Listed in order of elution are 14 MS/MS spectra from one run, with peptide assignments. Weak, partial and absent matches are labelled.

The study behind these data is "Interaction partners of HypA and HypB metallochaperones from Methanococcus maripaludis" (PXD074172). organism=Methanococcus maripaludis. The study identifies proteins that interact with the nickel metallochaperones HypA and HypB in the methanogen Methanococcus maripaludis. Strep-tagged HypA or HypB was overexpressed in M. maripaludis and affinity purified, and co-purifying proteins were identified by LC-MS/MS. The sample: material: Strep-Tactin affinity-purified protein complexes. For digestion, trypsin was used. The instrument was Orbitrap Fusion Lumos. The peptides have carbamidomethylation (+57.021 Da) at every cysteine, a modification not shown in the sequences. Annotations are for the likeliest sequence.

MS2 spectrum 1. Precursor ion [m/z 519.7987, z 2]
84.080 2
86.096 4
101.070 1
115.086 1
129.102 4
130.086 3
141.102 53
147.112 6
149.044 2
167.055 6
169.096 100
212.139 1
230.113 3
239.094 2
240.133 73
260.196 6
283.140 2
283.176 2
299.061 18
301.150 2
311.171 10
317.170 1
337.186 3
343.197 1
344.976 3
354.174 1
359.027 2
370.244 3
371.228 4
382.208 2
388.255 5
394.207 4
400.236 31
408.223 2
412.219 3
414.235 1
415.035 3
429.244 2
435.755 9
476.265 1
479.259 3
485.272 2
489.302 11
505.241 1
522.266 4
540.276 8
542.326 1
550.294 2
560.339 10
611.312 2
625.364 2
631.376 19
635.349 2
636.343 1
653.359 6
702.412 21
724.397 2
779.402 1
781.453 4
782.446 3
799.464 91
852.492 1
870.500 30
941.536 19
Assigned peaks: 147.112 (y1 +K), 260.196 (y2 +L), 388.255 (y3 +Q), 489.302 (y4 +T), 560.339 (y5 +A), 631.376 (y6 +A), 702.412 (y7 +A), 799.464 (y8 +P), 400.236 (y8^2+), 870.500 (y9 +A), 435.755 (y9^2+), 941.536 (y10 +A), 169.096 (b2 +PA), 240.133 (b3 +A), 337.186 (b4 +P), 408.223 (b5 +A), 479.259 (b6 +A), 550.294 (b7 +A), 779.402 (b9 +TQ), 129.102 (y1-H2O), 130.086 (y1-NH3), 370.244 (y3-H2O), 371.228 (y3-NH3), 542.326 (y5-H2O), 343.197 (y7-NH3^2+), 781.453 (y8-H2O), 782.446 (y8-NH3), 852.492 (y9-H2O), 141.102 (a2), 212.139 (a3), 230.113 (internal-TQ), 283.140 (internal-ATQ-H2O), 301.150 (internal-ATQ), 311.171 (internal-AAPA), 412.219 (internal-PAAAT), 414.235 (internal-ATQL), 540.276 (internal-PAAATQ), 84.080 (immonium K-NH3), 86.096 (immonium L/I), 101.070 (immonium Q)
Possible sequences:
1) PAAPAAATQLK (confidence 0.99)
Chemical formula: C46H79N13O14 | Explained intensity: 88% | Bonds covered: 10 of 10 | Order not fixed by the main ion series: none

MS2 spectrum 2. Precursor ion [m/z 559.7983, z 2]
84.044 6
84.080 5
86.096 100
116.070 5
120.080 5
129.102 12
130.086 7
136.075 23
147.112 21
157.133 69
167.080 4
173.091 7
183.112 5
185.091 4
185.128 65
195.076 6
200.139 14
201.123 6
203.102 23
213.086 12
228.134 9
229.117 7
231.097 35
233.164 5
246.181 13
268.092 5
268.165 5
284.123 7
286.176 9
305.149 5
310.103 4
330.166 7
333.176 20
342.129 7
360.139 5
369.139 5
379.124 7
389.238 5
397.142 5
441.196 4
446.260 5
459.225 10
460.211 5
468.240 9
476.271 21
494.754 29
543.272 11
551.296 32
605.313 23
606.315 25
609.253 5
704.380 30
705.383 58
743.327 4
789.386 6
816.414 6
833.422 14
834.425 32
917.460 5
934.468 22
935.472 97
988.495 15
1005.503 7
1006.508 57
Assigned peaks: 147.112 (y1 +K), 246.181 (y2 +V), 389.238 (y3 +E[Methyl]), 476.271 (y4 +S), 605.313 (y5 +E), 704.380 (y6 +V), 833.422 (y7 +E), 934.468 (y8 +T), 1005.503 (y9 +A), 185.128 (b2 +IA), 286.176 (b3 +T), 129.102 (y1-H2O), 130.086 (y1-NH3), 459.225 (y8-NH3^2+), 268.165 (b3-H2O), 157.133 (a2), 173.091 (internal-AT), 201.123 (internal-EV-CO), 203.102 (internal-TE-CO), 213.086 (internal-TE-H2O), 229.117 (internal-EV), 231.097 (internal-TE), 330.166 (internal-TEV), 342.129 (internal-ESE[Methyl]-H2O), 360.139 (internal-ESE[Methyl]), 84.044 (immonium E-H2O), 84.080 (immonium K-NH3), 86.096 (immonium L/I)
Possible sequences:
1) IATEVESE[Methyl]VK (confidence 0.90)
Chemical formula: C48H83N11O19 | Explained intensity: 50% | Bonds covered: 9 of 9 | Order not fixed by the main ion series: none

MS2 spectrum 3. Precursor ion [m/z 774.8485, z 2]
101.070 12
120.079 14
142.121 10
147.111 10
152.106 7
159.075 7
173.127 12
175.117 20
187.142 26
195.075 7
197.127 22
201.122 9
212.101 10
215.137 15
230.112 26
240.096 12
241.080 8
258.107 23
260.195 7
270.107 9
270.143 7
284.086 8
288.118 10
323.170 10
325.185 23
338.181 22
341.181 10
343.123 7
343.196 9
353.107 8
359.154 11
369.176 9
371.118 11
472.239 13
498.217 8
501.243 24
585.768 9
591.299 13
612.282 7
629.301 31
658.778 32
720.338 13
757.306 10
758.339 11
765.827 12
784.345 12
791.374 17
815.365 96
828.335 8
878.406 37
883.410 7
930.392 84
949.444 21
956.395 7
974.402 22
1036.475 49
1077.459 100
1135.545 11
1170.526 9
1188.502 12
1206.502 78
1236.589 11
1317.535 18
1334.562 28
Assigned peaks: 175.117 (y1 +R), 338.181 (y2 +Y), 501.243 (y3 +Y), 629.301 (y4 +Q), 758.339 (y5 +E), 815.365 (y6 +G), 930.392 (y7 +D), 1077.459 (y8 +F), 1206.502 (y9 +E), 1334.562 (y10 +Q), 215.137 (b2 +LT), 343.196 (b3 +Q), 472.239 (b4 +E), 1317.535 (y10-NH3), 658.778 (y10-H2O^2+), 197.127 (b2-H2O), 325.185 (b3-H2O), 187.142 (a2), 212.101 (internal-TQ-H2O), 230.112 (internal-TQ), 240.096 (internal-QE-H2O), 258.107 (internal-QE), 359.154 (internal-TQE), 101.070 (immonium Q), 120.079 (immonium F)
Possible sequences:
1) LTQEFDGEQYYR (confidence 0.99)
Chemical formula: C69H97N17O24 | Explained intensity: 62% | Bonds covered: 10 of 11 | Order not fixed by the main ion series: L1-T2

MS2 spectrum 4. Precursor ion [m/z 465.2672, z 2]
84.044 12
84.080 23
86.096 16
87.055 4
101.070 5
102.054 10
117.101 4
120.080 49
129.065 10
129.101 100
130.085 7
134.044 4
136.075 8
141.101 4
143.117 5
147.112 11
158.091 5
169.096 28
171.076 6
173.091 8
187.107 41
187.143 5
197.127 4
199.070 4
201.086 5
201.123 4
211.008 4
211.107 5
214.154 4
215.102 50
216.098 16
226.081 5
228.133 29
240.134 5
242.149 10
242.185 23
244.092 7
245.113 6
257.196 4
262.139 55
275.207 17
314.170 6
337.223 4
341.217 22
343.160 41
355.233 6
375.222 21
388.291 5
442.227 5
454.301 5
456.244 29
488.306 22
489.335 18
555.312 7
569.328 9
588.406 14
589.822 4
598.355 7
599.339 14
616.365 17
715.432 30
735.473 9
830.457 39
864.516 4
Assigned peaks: 134.044 (y1 +D), 262.139 (y2 +K), 375.222 (y3 +L), 488.306 (y4 +L), 616.365 (y5 +Q), 715.432 (y6 +V), 830.457 (y7 +D), 215.102 (b2 +VD), 314.170 (b3 +V), 442.227 (b4 +Q), 555.312 (b5 +L), 245.113 (y2-NH3), 598.355 (y5-H2O), 599.339 (y5-NH3), 187.107 (a2), 341.217 (internal-VQL), 343.160 (internal-DVQ), 355.233 (internal-QLL), 454.301 (internal-VQLL), 456.244 (internal-DVQL), 84.044 (immonium Q-NH3), 84.080 (immonium K-NH3), 86.096 (immonium L/I), 101.070 (immonium Q)
Possible sequences:
1) VDVQLLKD (confidence 0.99)
Chemical formula: C41H72N10O14 | Explained intensity: 50% | Bonds covered: 7 of 7 | Order not fixed by the main ion series: none

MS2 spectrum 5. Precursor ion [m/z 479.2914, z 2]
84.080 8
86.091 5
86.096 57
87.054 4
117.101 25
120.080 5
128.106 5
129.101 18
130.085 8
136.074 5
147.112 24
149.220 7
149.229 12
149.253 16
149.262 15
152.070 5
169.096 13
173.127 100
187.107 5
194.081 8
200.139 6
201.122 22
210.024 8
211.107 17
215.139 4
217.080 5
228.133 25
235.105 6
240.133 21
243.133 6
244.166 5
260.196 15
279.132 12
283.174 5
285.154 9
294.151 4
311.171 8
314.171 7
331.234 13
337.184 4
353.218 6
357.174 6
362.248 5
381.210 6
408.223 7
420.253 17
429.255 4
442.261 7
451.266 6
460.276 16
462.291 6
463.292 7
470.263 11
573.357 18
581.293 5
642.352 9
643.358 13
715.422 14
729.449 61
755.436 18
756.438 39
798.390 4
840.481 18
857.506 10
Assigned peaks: 147.112 (y1 +K), 260.196 (y2 +L), 331.234 (y3 +A), 460.276 (y4 +E), 573.357 (y5 +I), 729.449 (y7 +GV), 857.506 (y8 +Q), 429.255 (y8^2+), 228.133 (b2 +VQ), 285.154 (b3 +G), 129.101 (y1-H2O), 130.085 (y1-NH3), 442.261 (y4-H2O), 840.481 (y8-NH3), 420.253 (y8-H2O^2+), 211.107 (b2-NH3), 200.139 (a2), 314.171 (internal-IEA), 84.080 (immonium K-NH3), 86.096 (immonium L/I)
Possible sequences:
1) VQGVIEALK as its M+1 isotope (confidence 0.99)
Chemical formula: C43H77N11O13 | Explained intensity: 42% | Bonds covered: 8 of 8 | Order not fixed by the main ion series: none

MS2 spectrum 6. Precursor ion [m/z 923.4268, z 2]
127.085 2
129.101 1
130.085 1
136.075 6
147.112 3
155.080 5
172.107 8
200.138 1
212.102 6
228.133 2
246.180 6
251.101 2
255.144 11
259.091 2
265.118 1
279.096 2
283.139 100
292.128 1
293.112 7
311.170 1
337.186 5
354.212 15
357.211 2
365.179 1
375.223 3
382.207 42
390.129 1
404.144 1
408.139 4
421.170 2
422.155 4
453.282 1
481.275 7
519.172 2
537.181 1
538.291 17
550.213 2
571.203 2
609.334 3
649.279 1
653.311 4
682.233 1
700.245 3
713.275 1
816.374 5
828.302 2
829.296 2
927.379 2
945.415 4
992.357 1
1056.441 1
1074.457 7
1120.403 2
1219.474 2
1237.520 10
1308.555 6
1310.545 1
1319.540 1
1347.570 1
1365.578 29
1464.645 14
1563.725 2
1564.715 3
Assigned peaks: 147.112 (y1 +K), 246.180 (y2 +V), 375.223 (y3 +E), 653.311 (y5 +DY), 816.374 (y6 +Y), 945.415 (y7 +E), 1074.457 (y8 +E), 1237.520 (y9 +Y), 1365.578 (y11 +GA), 1464.645 (y12 +V), 1563.725 (y13 +V), 155.080 (b2 +[Delta:H(2)C(2)]-AG), 283.139 (b3 +Q), 382.207 (b4 +V), 481.275 (b5 +V), 538.291 (b6 +G), 609.334 (b7 +A), 129.101 (y1-H2O), 130.085 (y1-NH3), 357.211 (y3-H2O), 1056.441 (y8-H2O), 1347.570 (y11-H2O), 365.179 (b4-NH3), 127.085 (a2), 255.144 (a3), 354.212 (a4), 453.282 (a5), 200.138 (internal-QV-CO), 228.133 (internal-QV), 251.101 (internal-YD-CO), 259.091 (internal-EE), 265.118 (internal-YE-CO), 279.096 (internal-YD), 292.128 (internal-GAY), 293.112 (internal-YE), 390.129 (internal-EYD-H2O), 404.144 (internal-YEE-H2O), 408.139 (internal-EYD), 421.170 (internal-GAYE), 422.155 (internal-YEE), 537.181 (internal-EEYD), 571.203 (internal-EYDY), 136.075 (immonium Y)
Possible sequences:
1) [Delta:H(2)C(2)]-AGQVVGAYEEYDYEVK (confidence 0.85)
2) other (confidence 0.15)
Explained intensity: 87% | Bonds covered: 13 of 15 | Order not fixed by the main ion series: A1-G2, D12-Y13

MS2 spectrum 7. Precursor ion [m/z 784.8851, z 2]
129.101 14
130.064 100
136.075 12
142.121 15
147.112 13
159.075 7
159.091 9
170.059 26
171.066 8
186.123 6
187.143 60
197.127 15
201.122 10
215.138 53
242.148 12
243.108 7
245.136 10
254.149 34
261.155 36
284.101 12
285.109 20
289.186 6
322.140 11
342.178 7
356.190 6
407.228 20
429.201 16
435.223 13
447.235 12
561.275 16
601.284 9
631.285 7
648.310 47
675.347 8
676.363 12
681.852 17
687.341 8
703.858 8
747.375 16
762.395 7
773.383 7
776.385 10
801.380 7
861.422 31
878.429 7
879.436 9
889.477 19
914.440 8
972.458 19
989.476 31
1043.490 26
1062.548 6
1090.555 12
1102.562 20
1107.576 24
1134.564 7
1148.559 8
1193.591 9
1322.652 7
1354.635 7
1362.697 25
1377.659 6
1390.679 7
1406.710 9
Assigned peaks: no assignments
Possible sequences: no confident match

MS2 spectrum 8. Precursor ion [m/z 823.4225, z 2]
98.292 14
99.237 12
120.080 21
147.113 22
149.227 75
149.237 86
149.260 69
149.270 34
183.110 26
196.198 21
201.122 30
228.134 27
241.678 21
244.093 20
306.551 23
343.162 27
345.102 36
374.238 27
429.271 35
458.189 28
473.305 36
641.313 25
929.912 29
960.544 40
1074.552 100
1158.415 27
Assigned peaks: 147.113 (y1 +K), 374.238 (y3 +NL), 473.305 (y4 +V), 960.544 (y9), 228.134 (b2 +IN), 343.162 (b3 +D), 458.189 (b4 +D), 345.102 (internal-NDD)
Possible sequences:
1) INDDLNTAESVVNLK as its M+1 isotope (confidence 0.99)
Chemical formula: C69H117N19O27 | Explained intensity: 27% | Bonds covered: 7 of 14 | Order not fixed by the main ion series: I1-N2, L5-N6, T7-V11, N13-L14

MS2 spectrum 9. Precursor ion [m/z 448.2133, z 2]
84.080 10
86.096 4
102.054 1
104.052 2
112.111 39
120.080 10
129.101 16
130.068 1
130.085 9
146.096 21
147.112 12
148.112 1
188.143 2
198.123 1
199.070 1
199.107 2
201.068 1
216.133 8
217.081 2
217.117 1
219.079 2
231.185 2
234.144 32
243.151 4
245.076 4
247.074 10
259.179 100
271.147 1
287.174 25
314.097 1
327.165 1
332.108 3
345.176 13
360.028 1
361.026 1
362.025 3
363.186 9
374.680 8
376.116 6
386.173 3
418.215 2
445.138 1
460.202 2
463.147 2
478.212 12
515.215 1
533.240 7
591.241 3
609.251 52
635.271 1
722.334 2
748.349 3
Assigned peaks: 147.112 (y1 +K), 234.144 (y2 +S), 363.186 (y3 +E), 478.212 (y4 +D), 609.251 (y5 +M), 722.334 (y6 +L), 287.174 (b2 +[Delta:H(2)C(2)]-FL), 418.215 (b3 +M), 533.240 (b4 +D), 129.101 (y1-H2O), 130.085 (y1-NH3), 216.133 (y2-H2O), 217.117 (y2-NH3), 345.176 (y3-H2O), 460.202 (y4-H2O), 591.241 (y5-H2O), 146.096 (a1), 259.179 (a2), 199.070 (internal-ES-H2O), 217.081 (internal-ES), 219.079 (internal-MD-CO), 245.076 (internal-DE), 247.074 (internal-MD), 314.097 (internal-DES-H2O), 332.108 (internal-DES), 376.116 (internal-MDE), 463.147 (internal-MDES), 84.080 (immonium K-NH3), 86.096 (immonium L/I), 102.054 (immonium E), 104.052 (immonium M), 120.080 (immonium F)
Possible sequences:
1) [Delta:H(2)C(2)]-FLMDESK (confidence 0.80)
2) other (confidence 0.20)

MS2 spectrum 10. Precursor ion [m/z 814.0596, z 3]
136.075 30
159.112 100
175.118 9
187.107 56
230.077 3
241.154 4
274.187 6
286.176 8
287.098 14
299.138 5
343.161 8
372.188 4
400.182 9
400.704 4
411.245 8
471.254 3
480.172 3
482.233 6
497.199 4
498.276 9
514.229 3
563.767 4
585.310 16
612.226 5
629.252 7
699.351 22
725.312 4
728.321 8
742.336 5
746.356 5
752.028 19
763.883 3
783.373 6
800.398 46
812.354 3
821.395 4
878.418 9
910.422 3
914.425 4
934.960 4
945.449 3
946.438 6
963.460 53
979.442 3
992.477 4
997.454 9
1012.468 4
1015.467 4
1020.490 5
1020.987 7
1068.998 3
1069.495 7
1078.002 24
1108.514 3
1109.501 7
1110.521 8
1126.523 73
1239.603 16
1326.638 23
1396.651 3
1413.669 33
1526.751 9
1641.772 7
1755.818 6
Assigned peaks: no assignments
Possible sequences: unknown

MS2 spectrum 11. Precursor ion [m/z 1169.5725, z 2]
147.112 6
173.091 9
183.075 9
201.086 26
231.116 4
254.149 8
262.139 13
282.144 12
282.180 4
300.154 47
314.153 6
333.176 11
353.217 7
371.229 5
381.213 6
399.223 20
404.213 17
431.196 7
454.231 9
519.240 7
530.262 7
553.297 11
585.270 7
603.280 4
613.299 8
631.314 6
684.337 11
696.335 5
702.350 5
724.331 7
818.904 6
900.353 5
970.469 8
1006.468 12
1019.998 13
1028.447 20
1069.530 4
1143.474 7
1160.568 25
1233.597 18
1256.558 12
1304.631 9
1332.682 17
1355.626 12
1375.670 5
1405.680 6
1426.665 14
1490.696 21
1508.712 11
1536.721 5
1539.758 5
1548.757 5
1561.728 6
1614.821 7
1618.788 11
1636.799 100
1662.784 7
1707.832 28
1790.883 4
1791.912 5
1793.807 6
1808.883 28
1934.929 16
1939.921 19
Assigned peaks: 147.112 (y1 +K), 262.139 (y2 +D), 333.176 (y3 +A), 404.213 (y4 +A), 519.240 (y5 +D), 1006.468 (y10), 1143.474 (y11 +D[Cation:Na]), 1256.558 (y12 +L), 1355.626 (y13 +V), 1426.665 (y14 +A), 1539.758 (y15 +I), 1636.799 (y16 +P), 818.904 (y16^2+), 1707.832 (y17 +A), 1808.883 (y18 +T), 1939.921 (y19 +M), 970.469 (y19^2+), 1019.998 (y20^2+ +V), 1069.530 (y21^2+ +V), 201.086 (b2 +EA), 300.154 (b3 +V), 399.223 (b4 +V), 530.262 (b5 +M), 631.314 (b6 +T), 702.350 (b7 +A), 1332.682 (b13), 1548.757 (b15 +SE), 1934.929 (b19), 1618.788 (y16-H2O), 1790.883 (y18-H2O), 183.075 (b2-H2O), 282.144 (b3-H2O), 381.213 (b4-H2O), 613.299 (b6-H2O), 684.337 (b7-H2O), 173.091 (a2), 371.229 (a4), 1160.568 (p-H2O^2+), 231.116 (internal-VM), 282.180 (internal-API), 353.217 (internal-APIA)
Possible sequences:
1) EAVVMTAPIAVLDSEASLDAADK, carrying a sodium ion in place of a proton (+21.982 Da) at an undetermined site (confidence 0.90)

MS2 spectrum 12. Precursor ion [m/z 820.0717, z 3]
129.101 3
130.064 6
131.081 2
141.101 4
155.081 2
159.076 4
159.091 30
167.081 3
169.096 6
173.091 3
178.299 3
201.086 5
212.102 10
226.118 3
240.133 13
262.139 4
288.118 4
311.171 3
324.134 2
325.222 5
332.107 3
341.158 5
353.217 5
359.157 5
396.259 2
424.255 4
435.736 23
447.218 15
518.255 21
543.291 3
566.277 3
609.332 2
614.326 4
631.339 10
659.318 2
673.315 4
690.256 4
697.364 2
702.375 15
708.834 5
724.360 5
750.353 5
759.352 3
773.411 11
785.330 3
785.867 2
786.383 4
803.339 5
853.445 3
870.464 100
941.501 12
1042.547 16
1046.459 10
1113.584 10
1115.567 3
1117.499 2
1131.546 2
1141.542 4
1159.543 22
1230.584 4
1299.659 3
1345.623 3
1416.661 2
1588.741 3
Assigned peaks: 262.139 (y2 +DK), 447.218 (y4 +GQ), 518.255 (y5 +A), 631.339 (y6 +I), 702.375 (y7 +A), 773.411 (y8 +A), 870.464 (y9 +P), 435.736 (y9^2+), 941.501 (y10 +A), 1042.547 (y11 +T), 1113.584 (y12 +A), 1299.659 (y13 +W), 159.076 (b2 +AS), 359.157 (b4 +AE), 690.256 (b7 +SDE), 803.339 (b8 +I), 1046.459 (b10 +KD), 1159.543 (b11 +L), 1345.623 (b12 +W), 673.315 (b12^2+), 1416.661 (b13 +A), 708.834 (b13^2+), 759.352 (b14^2+ +T), 1588.741 (b15 +A), 129.101 (y1-H2O), 853.445 (y9-NH3), 212.102 (b3-H2O), 785.330 (b8-H2O), 1141.542 (b11-H2O), 750.353 (b14-H2O^2+), 785.867 (b15-H2O^2+), 131.081 (a2), 1131.546 (a11), 141.101 (internal-AP-CO), 155.081 (internal-AT-H2O), 169.096 (internal-AP), 173.091 (internal-AT), 201.086 (internal-AE), 240.133 (internal-APA), 288.118 (internal-SAE), 311.171 (internal-APAA), 332.107 (internal-ESD), 353.217 (internal-PAAI), 424.255 (internal-PAAIA), 543.291 (internal-KDLW), 159.091 (immonium W)
Possible sequences:
1) ASAESDEIKDLWATAPAAIAGQDK (confidence 0.99)
Chemical formula: C106H168N28O39 | Explained intensity: 88% | Bonds covered: 16 of 23 | Order not fixed by the main ion series: A1-S2, A3-E4, S5-E7, K9-D10, G21-Q22, D23-K24

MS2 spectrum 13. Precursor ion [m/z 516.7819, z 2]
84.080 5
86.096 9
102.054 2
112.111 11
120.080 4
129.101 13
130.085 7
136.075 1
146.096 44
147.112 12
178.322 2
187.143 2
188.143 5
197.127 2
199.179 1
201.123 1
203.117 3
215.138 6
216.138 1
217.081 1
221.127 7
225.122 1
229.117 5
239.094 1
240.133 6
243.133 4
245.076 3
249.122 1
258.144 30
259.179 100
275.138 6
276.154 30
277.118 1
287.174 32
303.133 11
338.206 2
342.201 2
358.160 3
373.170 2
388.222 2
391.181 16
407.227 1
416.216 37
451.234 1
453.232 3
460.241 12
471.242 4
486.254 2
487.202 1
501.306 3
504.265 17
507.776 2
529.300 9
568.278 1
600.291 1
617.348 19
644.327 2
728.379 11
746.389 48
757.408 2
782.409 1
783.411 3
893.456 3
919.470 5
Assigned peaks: 147.112 (y1 +K), 276.154 (y2 +E), 391.181 (y3 +D), 504.265 (y4 +L), 617.348 (y5 +I), 746.389 (y6 +E), 893.456 (y7 +F), 287.174 (b2 +[Delta:H(2)C(2)]-LF), 416.216 (b3 +E), 529.300 (b4 +I), 757.408 (b6 +LD), 129.101 (y1-H2O), 130.085 (y1-NH3), 258.144 (y2-H2O), 373.170 (y3-H2O), 486.254 (y4-H2O), 728.379 (y6-H2O), 112.111 (a1), 259.179 (a2), 388.222 (a3), 501.306 (a4), 507.776 (p-H2O^2+), 201.123 (internal-LD-CO), 215.138 (internal-EI-CO), 217.081 (internal-DE-CO), 225.122 (internal-EI-H2O), 229.117 (internal-LD), 243.133 (internal-EI), 245.076 (internal-DE), 249.122 (internal-FE-CO), 277.118 (internal-FE), 342.201 (internal-ILD), 358.160 (internal-LDE), 471.242 (internal-EILD), 84.080 (immonium K-NH3), 86.096 (immonium L/I), 102.054 (immonium E), 120.080 (immonium F)
Possible sequences:
1) [Delta:H(2)C(2)]-LFEILDEK (confidence 0.80)
2) other (confidence 0.20)

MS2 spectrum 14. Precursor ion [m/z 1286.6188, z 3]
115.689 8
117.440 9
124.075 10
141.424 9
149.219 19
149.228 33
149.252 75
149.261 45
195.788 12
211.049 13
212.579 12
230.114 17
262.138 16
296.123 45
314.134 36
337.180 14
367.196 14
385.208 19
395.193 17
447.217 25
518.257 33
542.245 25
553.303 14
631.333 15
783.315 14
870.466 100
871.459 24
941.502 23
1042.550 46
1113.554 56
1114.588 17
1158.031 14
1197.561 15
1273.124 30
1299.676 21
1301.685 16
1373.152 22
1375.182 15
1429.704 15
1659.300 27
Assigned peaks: 262.138 (y2 +DK), 447.217 (y4 +GQ), 518.257 (y5 +A), 631.333 (y6 +I), 870.466 (y9 +PAA), 941.502 (y10 +A), 1042.550 (y11 +T), 1299.676 (y13 +WA), 1273.124 (y25^2+), 1429.704 (y28^2+ +ITV), 314.134 (b3 +[Delta:H(2)C(2)]-EGT), 542.245 (b5 +VE), 1373.152 (b26^2+), 296.123 (b3-H2O), 395.193 (b4-H2O), 783.315 (b8-H2O), 230.114 (internal-ASA)
Possible sequences:
1) [Delta:H(2)C(2)]-EGTVEDGSAQITVSASAESDEIKDLWATAPAAIAGQDK (confidence 0.40)
2) other (confidence 0.60)